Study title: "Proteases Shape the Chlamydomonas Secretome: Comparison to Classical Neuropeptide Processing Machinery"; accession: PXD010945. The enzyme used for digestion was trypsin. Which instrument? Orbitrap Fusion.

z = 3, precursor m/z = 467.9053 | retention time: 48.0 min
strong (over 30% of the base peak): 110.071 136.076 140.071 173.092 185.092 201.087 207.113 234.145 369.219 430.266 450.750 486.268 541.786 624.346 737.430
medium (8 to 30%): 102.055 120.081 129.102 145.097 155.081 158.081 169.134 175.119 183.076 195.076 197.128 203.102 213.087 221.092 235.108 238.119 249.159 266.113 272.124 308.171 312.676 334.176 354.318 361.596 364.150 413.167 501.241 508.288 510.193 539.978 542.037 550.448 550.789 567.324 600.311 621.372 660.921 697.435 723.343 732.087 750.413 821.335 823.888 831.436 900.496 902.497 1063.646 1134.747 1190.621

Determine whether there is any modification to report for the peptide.
Negative.

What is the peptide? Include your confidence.
ETAEAYLGHPVSK (confident)

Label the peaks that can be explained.
- y4, 430.266
- y6, 624.346
- y7, 737.430
- AE internal, 201.087
- Imm-Y, 136.076
- y9^2+, 486.268
- TA internal, 173.092
- AY-CO internal, 207.113
- y10-H2O^2+, 541.786
- y2, 234.145
- y7^2+, 369.219
- y8^2+, 450.750
- Imm-H, 110.071
- y1-H2O, 129.102
- AY internal, 235.108
- b4-H2O, 413.167
- y10^2+, 550.789
- y6^2+, 312.676
- y8, 900.496
- b2-H2O, 213.087
- TA-H2O internal, 155.081
- EAY internal, 364.150
- TA-CO internal, 145.097
- AEA internal, 272.124
- a2, 203.102
- a1, 102.055
- LGH internal, 308.171
- y5, 567.324
- YLG internal, 334.176
- PV-CO internal, 169.134
- PV internal, 197.128
- AE-H2O internal, 183.076

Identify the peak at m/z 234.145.
m/z 234.145 is labelled y2, which refers to the last 2 residues (SK), charge 1+.

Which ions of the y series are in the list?
y2, y4, y5, y6, y7, y8, y9 and y10.

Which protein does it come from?
Uncharacterized protein (CHLRE_09g393200v5, A0A2K3DDD4), residues 163 to 175.